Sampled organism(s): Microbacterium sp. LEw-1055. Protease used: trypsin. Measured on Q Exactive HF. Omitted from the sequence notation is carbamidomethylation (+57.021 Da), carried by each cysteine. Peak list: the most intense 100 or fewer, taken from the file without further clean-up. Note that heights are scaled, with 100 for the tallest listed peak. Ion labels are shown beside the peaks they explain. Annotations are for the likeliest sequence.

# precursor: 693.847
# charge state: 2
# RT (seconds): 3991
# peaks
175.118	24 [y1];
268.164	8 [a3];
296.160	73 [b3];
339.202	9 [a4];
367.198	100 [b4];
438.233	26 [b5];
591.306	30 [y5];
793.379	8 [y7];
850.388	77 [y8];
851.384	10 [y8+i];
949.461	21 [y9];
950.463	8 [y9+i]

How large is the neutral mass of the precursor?
M = (m/z − 1.00728) × 2 = 1385.679 Da.

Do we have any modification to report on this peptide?
Yes, it has cyclisation to pyroglutamate on the N-terminus.

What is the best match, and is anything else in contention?
(pyro)-QIAAAVGSDTSVER
Match probability: 0.99